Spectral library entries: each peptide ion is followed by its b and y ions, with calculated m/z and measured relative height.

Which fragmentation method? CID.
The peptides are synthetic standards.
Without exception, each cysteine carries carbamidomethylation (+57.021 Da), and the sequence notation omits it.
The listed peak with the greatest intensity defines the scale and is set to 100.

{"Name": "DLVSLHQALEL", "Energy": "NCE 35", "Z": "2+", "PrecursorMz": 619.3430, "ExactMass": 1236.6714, "peakList": [[229.118, 5, "b2"], [261.145, 10, "y2"], [328.187, 5, "b3"], [374.229, 5, "y3"], [397.214, 1, "b7(2+)"], [412.237, 1, "y7(2+)"], [415.219, 2, "b4"], [432.732, 3, "b8(2+)"], [445.266, 1, "y4"], [489.274, 19, "b9(2+)"], [505.287, 7, "y9(2+)"], [528.303, 2, "b5"], [553.796, 100, "b10(2+)"], [573.324, 6, "y5"], [665.362, 2, "b6"], [710.383, 4, "y6"], [793.420, 2, "b7"], [823.467, 2, "y7"], [864.457, 19, "b8"], [910.499, 13, "y8"], [977.541, 52, "b9"], [1009.568, 4, "y9"], [1106.584, 15, "b10"]]}

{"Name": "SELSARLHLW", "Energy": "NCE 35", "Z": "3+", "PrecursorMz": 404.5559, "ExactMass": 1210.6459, "peakList": [[205.097, 4, "y1"], [217.082, 18, "b2"], [228.124, 1, "y3(2+)"], [318.181, 4, "y2"], [322.672, 1, "b6(2+)"], [330.166, 1, "b3"], [379.214, 1, "b7(2+)"], [417.198, 1, "b4"], [441.751, 13, "y7(2+)"], [447.743, 3, "b8(2+)"], [455.240, 1, "y3"], [488.235, 1, "b5"], [498.293, 100, "y8(2+)"], [504.285, 8, "b9(2+)"], [562.814, 4, "y9(2+)"], [568.324, 1, "y4"], [644.336, 1, "b6"], [724.425, 1, "y5"], [757.420, 1, "b7"], [795.462, 1, "y6"], [882.494, 1, "y7"], [894.479, 1, "b8"]]}

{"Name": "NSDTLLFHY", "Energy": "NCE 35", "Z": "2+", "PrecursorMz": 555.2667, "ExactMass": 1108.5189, "peakList": [[182.081, 73, "y1"], [202.082, 27, "b2"], [290.150, 1, "y4(2+)"], [317.109, 9, "b3"], [319.140, 32, "y2"], [346.692, 1, "y5(2+)"], [397.216, 1, "y6(2+)"], [418.157, 18, "b4"], [464.730, 44, "b8(2+)"], [466.208, 65, "y3"], [498.245, 11, "y8(2+)"], [531.241, 31, "b5"], [579.293, 82, "y4"], [644.325, 25, "b6"], [692.377, 32, "y5"], [791.393, 14, "b7"], [793.424, 37, "y6"], [908.451, 100, "y7"], [928.452, 52, "b8"], [995.483, 5, "y8"]]}

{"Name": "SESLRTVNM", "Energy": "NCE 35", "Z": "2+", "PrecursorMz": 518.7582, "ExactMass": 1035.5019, "peakList": [[150.058, 5, "y1"], [217.082, 26, "b2"], [264.101, 50, "y2"], [287.153, 1, "b5(2+)"], [304.114, 5, "b3"], [337.677, 1, "b6(2+)"], [363.170, 4, "y3"], [367.205, 1, "y6(2+)"], [387.211, 3, "b7(2+)"], [410.721, 10, "y7(2+)"], [417.198, 3, "b4"], [444.233, 42, "b8(2+)"], [464.217, 11, "y4"], [475.242, 1, "y8(2+)"], [573.299, 15, "b5"], [620.318, 18, "y5"], [674.347, 7, "b6"], [733.403, 9, "y6"], [773.415, 100, "b7"], [820.435, 68, "y7"], [887.458, 37, "b8"], [949.477, 1, "y8"]]}

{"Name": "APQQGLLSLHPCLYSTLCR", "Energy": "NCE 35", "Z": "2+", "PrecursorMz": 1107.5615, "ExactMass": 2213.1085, "peakList": [[335.150, 1, "y2"], [425.214, 1, "b4"], [448.234, 2, "y3"], [482.236, 1, "b5"], [549.281, 3, "y4"], [585.276, 1, "y9(2+)"], [595.320, 4, "b6"], [636.313, 5, "y5"], [653.805, 1, "y10(2+)"], [708.377, 4, "b13(2+)"], [708.404, 4, "b7"], [710.347, 1, "y11(2+)"], [795.436, 4, "b8"], [799.377, 7, "y6"], [810.405, 1, "y13(2+)"], [833.424, 1, "b15(2+)"], [883.948, 1, "b16(2+)"], [895.458, 5, "y15(2+)"], [908.520, 5, "b9"], [912.461, 5, "y7"], [940.490, 2, "b17(2+)"], [959.487, 11, "y16(2+)"], [1020.506, 2, "b18(2+)"], [1023.517, 14, "y17(2+)"], [1045.579, 59, "b10"], [1072.491, 14, "y8"], [1142.632, 2, "b11"], [1169.544, 100, "y9"], [1302.662, 1, "b12"], [1306.603, 44, "y10"], [1415.746, 2, "b13"], [1419.687, 11, "y11"], [1506.719, 22, "y12"], [1578.810, 4, "b14"], [1619.803, 12, "y13"], [1665.842, 2, "b15"], [1732.887, 2, "y14"], [1766.889, 1, "b16"], [1789.909, 3, "y15"], [1879.974, 1, "b17"], [1917.967, 3, "y16"]]}

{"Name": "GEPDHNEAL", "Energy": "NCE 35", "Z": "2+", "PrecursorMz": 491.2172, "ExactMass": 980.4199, "peakList": [[187.071, 8, "b2"], [203.139, 4, "y2"], [284.124, 1, "b3"], [292.145, 1, "y5(2+)"], [325.630, 1, "b6(2+)"], [390.151, 1, "b7(2+)"], [398.185, 100, "y7(2+)"], [399.151, 2, "b4"], [425.670, 49, "b8(2+)"], [446.225, 1, "y4"], [462.707, 1, "y8(2+)"], [536.210, 1, "b5"], [583.283, 1, "y5"], [650.253, 1, "b6"], [698.310, 1, "y6"], [779.295, 7, "b7"], [795.363, 26, "y7"], [850.333, 22, "b8"]]}

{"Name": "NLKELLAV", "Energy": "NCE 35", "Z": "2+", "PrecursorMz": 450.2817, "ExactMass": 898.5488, "peakList": [[189.123, 35, "y2"], [228.134, 26, "b2"], [243.140, 1, "b4(2+)"], [299.682, 1, "b5(2+)"], [302.207, 11, "y3"], [336.718, 1, "y6(2+)"], [356.224, 7, "b6(2+)"], [356.229, 7, "b3"], [391.742, 94, "b7(2+)"], [393.260, 3, "y7(2+)"], [415.292, 1, "y4"], [485.272, 2, "b4"], [544.334, 4, "y5"], [598.356, 11, "b5"], [672.429, 66, "y6"], [711.440, 76, "b6"], [782.477, 100, "b7"], [785.513, 1, "y7"]]}

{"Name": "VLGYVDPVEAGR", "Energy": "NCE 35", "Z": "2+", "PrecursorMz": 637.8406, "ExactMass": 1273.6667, "peakList": [[213.160, 11, "b2"], [232.140, 2, "y2"], [270.181, 9, "b3"], [303.178, 6, "y3"], [314.674, 1, "y6(2+)"], [372.188, 1, "y7(2+)"], [421.722, 2, "y8(2+)"], [432.220, 5, "y4"], [433.245, 28, "b4"], [503.254, 3, "y9(2+)"], [531.764, 18, "y10(2+)"], [532.313, 42, "b5"], [588.306, 16, "y11(2+)"], [628.341, 53, "y6"], [647.340, 8, "b6"], [743.368, 100, "y7"], [744.393, 22, "b7"], [842.437, 88, "y8"], [843.461, 27, "b8"], [972.504, 6, "b9"], [1005.500, 10, "y9"], [1043.541, 4, "b10"], [1062.521, 77, "y10"], [1100.562, 1, "b11"], [1175.605, 1, "y11"]]}

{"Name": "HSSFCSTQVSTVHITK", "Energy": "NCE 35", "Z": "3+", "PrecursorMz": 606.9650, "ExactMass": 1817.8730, "peakList": [[225.098, 3, "b2"], [230.103, 5, "b4(2+)"], [248.160, 5, "y2"], [249.655, 1, "y4(2+)"], [299.190, 5, "y5(2+)"], [310.118, 7, "b5(2+)"], [312.130, 2, "b3"], [349.713, 4, "y6(2+)"], [353.634, 1, "b6(2+)"], [361.245, 8, "y3"], [393.229, 15, "y7(2+)"], [404.158, 4, "b7(2+)"], [442.764, 10, "y8(2+)"], [459.199, 22, "b4"], [468.187, 7, "b8(2+)"], [498.303, 37, "y4"], [506.793, 7, "y9(2+)"], [517.722, 22, "b9(2+)"], [557.317, 10, "y10(2+)"], [561.238, 7, "b10(2+)"], [597.372, 38, "y5"], [600.833, 10, "y11(2+)"], [619.229, 14, "b5"], [661.296, 1, "b12(2+)"], [680.848, 3, "y12(2+)"], [698.420, 25, "y6"], [706.261, 21, "b6"], [729.825, 19, "b13(2+)"], [754.382, 5, "y13(2+)"], [785.452, 100, "y7"], [786.367, 48, "b14(2+)"], [797.898, 20, "y14(2+)"], [807.309, 9, "b7"], [836.891, 16, "b15(2+)"], [841.414, 20, "y15(2+)"], [884.520, 45, "y8"], [935.368, 31, "b8"], [1012.579, 11, "y9"], [1034.436, 7, "b9"], [1113.626, 3, "y10"], [1121.468, 1, "b10"], [1200.658, 1, "y11"], [1222.516, 1, "b11"], [1321.584, 2, "b12"]]}

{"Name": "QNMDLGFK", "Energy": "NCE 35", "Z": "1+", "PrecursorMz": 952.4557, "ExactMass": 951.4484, "peakList": [[294.181, 3, "y2"], [351.203, 18, "y3"], [374.149, 2, "b3"], [464.287, 100, "y4"], [489.176, 7, "b4"], [579.314, 22, "y5"], [602.260, 12, "b5"], [659.282, 11, "b6"], [710.354, 23, "y6"], [806.350, 74, "b7"], [824.397, 30, "y7"]]}

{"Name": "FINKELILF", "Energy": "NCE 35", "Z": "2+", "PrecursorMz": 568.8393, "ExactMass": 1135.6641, "peakList": [[166.086, 6, "y1"], [252.152, 1, "b4(2+)"], [261.160, 8, "b2"], [279.170, 38, "y2"], [373.216, 1, "b6(2+)"], [375.203, 2, "b3"], [381.742, 1, "y6(2+)"], [392.254, 6, "y3"], [429.758, 16, "b7(2+)"], [486.300, 66, "b8(2+)"], [495.305, 2, "y8(2+)"], [503.298, 5, "b4"], [505.338, 1, "y4"], [632.340, 2, "b5"], [634.381, 1, "y5"], [745.424, 20, "b6"], [762.476, 3, "y6"], [858.508, 100, "b7"], [876.519, 26, "y7"], [971.592, 43, "b8"], [989.603, 1, "y8"]]}

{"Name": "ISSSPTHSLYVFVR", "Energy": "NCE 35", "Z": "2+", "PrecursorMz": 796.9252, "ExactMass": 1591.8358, "peakList": [[274.187, 4, "y2"], [288.155, 1, "b3"], [375.187, 2, "b4"], [399.193, 1, "b8(2+)"], [421.256, 24, "y3"], [442.255, 1, "y7(2+)"], [472.240, 7, "b5"], [510.785, 28, "y8(2+)"], [520.324, 21, "y4"], [537.267, 4, "b10(2+)"], [561.309, 10, "y9(2+)"], [573.288, 3, "b6"], [609.835, 82, "y10(2+)"], [653.351, 32, "y11(2+)"], [660.335, 1, "b12(2+)"], [683.388, 47, "y5"], [696.867, 65, "y12(2+)"], [710.347, 21, "b7"], [740.383, 52, "y13(2+)"], [797.379, 1, "b8"], [883.504, 100, "y7"], [910.463, 12, "b9"], [1020.562, 47, "y8"], [1073.526, 15, "b10"], [1121.610, 22, "y9"], [1172.595, 21, "b11"], [1218.663, 81, "y10"], [1305.695, 8, "y11"], [1319.663, 7, "b12"], [1392.727, 9, "y12"], [1418.731, 12, "b13"], [1479.759, 2, "y13"]]}

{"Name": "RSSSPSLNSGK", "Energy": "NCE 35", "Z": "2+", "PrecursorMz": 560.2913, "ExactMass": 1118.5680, "peakList": [[204.134, 21, "y2"], [244.140, 12, "b2"], [258.132, 1, "b5(2+)"], [291.166, 31, "y3"], [301.648, 7, "b6(2+)"], [331.172, 5, "b3"], [358.190, 6, "b7(2+)"], [395.209, 5, "y8(2+)"], [405.209, 37, "y4"], [415.212, 16, "b8(2+)"], [418.204, 38, "b4"], [438.725, 7, "y9(2+)"], [458.728, 16, "b9(2+)"], [515.257, 18, "b5"], [518.293, 27, "y5"], [602.289, 35, "b6"], [605.325, 4, "y6"], [702.378, 37, "y7"], [715.373, 100, "b7"], [789.410, 2, "y8"], [829.416, 67, "b8"], [876.442, 27, "y9"], [916.448, 59, "b9"], [963.474, 15, "y10"], [973.470, 67, "b10"]]}